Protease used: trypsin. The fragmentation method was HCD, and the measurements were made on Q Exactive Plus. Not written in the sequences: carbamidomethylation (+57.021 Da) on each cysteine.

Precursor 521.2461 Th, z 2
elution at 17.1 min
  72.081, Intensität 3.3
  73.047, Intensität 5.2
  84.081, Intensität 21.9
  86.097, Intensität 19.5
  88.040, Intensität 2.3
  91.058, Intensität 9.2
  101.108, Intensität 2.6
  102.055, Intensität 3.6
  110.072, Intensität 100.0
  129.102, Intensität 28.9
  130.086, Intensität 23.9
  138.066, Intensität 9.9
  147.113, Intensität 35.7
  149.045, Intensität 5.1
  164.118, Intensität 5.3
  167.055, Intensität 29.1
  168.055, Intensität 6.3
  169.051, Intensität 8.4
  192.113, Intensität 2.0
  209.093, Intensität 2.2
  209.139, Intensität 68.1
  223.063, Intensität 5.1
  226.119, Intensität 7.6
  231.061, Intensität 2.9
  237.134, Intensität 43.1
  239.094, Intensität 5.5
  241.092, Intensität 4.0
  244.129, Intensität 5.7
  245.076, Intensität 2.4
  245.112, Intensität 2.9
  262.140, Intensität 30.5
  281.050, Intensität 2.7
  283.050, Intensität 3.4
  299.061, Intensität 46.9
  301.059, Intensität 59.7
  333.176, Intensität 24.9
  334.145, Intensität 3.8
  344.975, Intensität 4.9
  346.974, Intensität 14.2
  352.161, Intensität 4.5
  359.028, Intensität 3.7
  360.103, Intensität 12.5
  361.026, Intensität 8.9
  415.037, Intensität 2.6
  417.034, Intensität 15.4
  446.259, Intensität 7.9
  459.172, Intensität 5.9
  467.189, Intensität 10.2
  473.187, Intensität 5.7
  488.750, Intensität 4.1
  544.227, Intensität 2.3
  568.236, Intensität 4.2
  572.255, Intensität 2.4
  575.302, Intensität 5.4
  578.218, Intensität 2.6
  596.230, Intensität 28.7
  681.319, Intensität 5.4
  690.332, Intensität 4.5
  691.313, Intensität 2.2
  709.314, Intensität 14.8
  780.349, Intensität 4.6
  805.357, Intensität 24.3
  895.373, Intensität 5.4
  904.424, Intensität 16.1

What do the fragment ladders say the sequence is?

The uncharged mass of the precursor at m/z 521.2461 (2+) is 1040.478 Da.

In the y series, reading runs from the C-terminus and begins at water plus a proton (19.018):
y1 147.113: +128.095 = K
y2 262.140: +115.027 = D
y3 333.176: +71.036 = A
y4 446.259: +113.083 = L/I
y5 575.302: +129.043 = E
y6 690.332: +115.030 = possibly D
y7 805.357: +115.025 = possibly D
y8 904.424: +99.067 = V
What is left from the last y ion to MH+: 137.06 = H

Reading from the N-terminal end, the b series starts at a proton (1.007):
b2 237.134: +236.127 = a gap (could be H + V, in either order)
b3 352.161: +115.027 = possibly D
b4 467.189: +115.028 = possibly D
b5 596.230: +129.041 = E
b6 709.314: +113.084 = L/I
b7 780.349: +71.035 = A
b8 895.373: +115.024 = D
Last b ion to MH+ minus water: 128.10 = K

So far the sequence reads HV[115.027 Da][115.028 Da]ELADK, with masses in place of the unread parts. I and L are not distinguished.

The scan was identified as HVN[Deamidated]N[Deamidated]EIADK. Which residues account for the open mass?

N[Deamidated] accounts for the 115.027 gap (calc. 115.027).
N[Deamidated] accounts for the 115.028 gap (calc. 115.027).
Calculated mass 1040.477 Da; observed 1040.478 Da.

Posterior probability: 0.99
Assigned peaks:
72.08 → immonium V
84.08 → immonium K-NH3
86.10 → immonium L/I
88.04 → immonium D
101.11 → immonium K
102.06 → immonium E
110.07 → immonium H
129.10 → y1-H2O
130.09 → y1-NH3
147.11 → y1
209.14 → a2
231.06 → internal N[Deamidated]N[Deamidated]
237.13 → b2
244.13 → y2-H2O
245.08 → internal N[Deamidated]E
245.11 → y2-NH3
262.14 → y2
333.18 → y3
352.16 → b3
360.10 → internal N[Deamidated]N[Deamidated]E
446.26 → y4
459.17 → internal VN[Deamidated]N[Deamidated]E
467.19 → b4
473.19 → internal N[Deamidated]N[Deamidated]EI
568.24 → a5
575.30 → y5
578.22 → b5-H2O
596.23 → b5
681.32 → a6
690.33 → y6
709.31 → b6
780.35 → b7
805.36 → y7
895.37 → b8
904.42 → y8